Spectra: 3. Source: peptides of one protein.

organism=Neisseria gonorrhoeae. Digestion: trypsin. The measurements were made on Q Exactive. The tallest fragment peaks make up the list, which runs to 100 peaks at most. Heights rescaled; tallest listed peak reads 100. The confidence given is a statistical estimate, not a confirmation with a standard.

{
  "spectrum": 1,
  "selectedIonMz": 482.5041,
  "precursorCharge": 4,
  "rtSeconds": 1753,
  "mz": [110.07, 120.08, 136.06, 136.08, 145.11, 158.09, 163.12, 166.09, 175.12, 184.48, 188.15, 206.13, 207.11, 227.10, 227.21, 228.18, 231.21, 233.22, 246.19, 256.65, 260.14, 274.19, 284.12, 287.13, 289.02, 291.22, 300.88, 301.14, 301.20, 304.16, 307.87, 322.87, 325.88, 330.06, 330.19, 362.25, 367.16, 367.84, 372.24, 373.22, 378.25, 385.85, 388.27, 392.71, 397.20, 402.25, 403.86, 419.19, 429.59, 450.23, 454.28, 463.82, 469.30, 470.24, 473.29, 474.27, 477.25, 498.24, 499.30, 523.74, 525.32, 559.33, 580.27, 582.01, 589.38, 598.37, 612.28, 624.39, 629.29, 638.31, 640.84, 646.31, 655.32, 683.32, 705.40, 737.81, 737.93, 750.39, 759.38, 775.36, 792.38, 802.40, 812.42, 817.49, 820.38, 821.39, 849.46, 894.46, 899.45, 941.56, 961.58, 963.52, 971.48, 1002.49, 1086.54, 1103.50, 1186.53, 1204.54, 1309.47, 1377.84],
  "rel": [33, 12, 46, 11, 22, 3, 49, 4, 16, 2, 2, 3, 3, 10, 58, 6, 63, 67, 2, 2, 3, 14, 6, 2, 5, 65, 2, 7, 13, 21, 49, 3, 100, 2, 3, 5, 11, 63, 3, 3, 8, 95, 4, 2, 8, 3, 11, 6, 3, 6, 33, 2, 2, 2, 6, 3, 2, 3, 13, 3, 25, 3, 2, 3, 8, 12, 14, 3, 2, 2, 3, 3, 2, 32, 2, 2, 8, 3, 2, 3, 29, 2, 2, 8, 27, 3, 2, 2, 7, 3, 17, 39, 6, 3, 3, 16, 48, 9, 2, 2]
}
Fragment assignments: 110.07: immonium H; 136.08: immonium Y; 145.11: tag ion; 260.14: b1; 274.19: y1-NH3; 284.12: int PEG; 291.22: y1; 454.28: y2; 470.24: a3; 477.25: y12+++; 498.24: b3; 523.74: b8++; 525.32: y3; 612.28: b4; 624.39: y4; 655.32: a5; 683.32: b5; 820.38: b6; 1103.50: b9; 1186.53: b10-H2O; 1204.54: b10
Candidate peptides:
1. [iTRAQ4plex]-DTHNAHPEGTVVAYK[iTRAQ4plex], very strong, 99%

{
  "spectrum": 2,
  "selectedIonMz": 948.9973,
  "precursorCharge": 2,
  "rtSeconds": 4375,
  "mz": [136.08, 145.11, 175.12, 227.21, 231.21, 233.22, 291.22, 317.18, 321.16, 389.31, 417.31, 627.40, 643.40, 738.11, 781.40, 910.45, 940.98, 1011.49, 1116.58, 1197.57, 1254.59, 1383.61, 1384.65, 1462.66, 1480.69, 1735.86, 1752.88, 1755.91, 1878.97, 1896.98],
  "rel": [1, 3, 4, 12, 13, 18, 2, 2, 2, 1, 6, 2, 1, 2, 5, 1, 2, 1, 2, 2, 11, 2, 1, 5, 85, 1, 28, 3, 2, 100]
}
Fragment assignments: 136.08: immonium Y; 145.11: tag ion; 175.12: y1; 321.16: y2-NH3; 389.31: a1; 417.31: b1; 643.40: b3; 781.40: y6; 910.45: y7; 1011.49: y8; 1116.58: b7; 1197.57: y9; 1254.59: y10; 1383.61: y11; 1462.66: y12-H2O; 1480.69: y12; 1896.98: prec
Candidate peptides:
1. [iTRAQ4plex]-K[iTRAQ4plex]PEGWTELSGWYR, very strong, 99%

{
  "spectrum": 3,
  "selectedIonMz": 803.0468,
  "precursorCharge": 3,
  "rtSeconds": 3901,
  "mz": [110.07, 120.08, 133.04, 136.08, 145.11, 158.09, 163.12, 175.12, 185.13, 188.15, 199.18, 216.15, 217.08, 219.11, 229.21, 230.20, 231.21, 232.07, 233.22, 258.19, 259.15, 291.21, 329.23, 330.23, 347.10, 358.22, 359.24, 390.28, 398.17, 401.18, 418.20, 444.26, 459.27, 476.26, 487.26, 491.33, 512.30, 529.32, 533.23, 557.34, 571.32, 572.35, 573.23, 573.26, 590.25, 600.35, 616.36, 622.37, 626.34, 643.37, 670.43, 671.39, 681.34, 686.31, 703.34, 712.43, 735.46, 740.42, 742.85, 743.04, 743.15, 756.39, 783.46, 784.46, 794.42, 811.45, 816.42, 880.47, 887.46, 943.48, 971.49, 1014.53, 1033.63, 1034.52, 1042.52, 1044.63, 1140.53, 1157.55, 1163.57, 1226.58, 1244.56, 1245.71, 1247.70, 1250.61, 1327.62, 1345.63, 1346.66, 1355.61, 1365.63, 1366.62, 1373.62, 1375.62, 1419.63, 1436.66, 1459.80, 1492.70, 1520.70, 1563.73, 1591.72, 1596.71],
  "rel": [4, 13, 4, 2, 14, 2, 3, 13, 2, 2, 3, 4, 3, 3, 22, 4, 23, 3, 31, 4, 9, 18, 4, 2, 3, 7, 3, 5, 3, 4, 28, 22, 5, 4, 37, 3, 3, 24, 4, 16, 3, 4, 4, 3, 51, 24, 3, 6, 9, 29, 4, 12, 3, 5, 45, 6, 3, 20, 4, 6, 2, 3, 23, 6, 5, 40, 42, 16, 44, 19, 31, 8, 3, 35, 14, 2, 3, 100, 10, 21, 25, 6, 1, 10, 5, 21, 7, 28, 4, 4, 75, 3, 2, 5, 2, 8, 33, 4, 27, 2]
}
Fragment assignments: 120.08: immonium F; 133.04: immonium C(cam); 145.11: tag ion; 158.09: y1-NH3; 175.12: y1; 185.13: int AL; 217.08: int SE; 219.11: int FA; 230.20: a1; 232.07: int AC[Carbamidomethyl]; 258.19: b1; 347.10: int C[Carbamidomethyl]AD; 398.17: int DNPA; 401.18: y3-NH3; 418.20: y3; 512.30: b3-NH3; 529.32: b3; 533.23: y4; 573.23: y5-NH3; 590.25: y5; 626.34: b4-NH3; 643.37: b4; 686.31: y6-NH3; 703.34: y6; 712.43: a5; 740.42: b5; 783.46: a6; 794.42: b6-NH3; 811.45: b6; 816.42: y7; 887.46: y8; 971.49: b7; 1014.53: a8; 1034.52: y9; 1042.52: b8; 1140.53: b9-NH3; 1157.55: b9; 1163.57: y10; 1226.58: b10-H2O; 1250.61: y11; 1345.63: a11; 1355.61: b11-H2O; 1365.63: y12; 1373.62: b11; 1419.63: y13-NH3; 1436.66: y13; 1492.70: a12; 1520.70: b12; 1563.73: a13; 1591.72: b13; 1596.71: y14
Candidate peptides:
1. [iTRAQ4plex]-LRDNPAC[Carbamidomethyl]ADSEFALIGDNER, strong, 90%

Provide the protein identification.
Phosphoribosylformylglycinamidine synthase (purL, Q5F7J4).

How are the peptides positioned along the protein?
DTHNAHPEGTVVAYK (242-256), LRDNPACADSEFALIGDNER (1016-1035), KPEGWTELSGWYR (1292-1304).

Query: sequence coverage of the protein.
48 of 1314 residues (4%).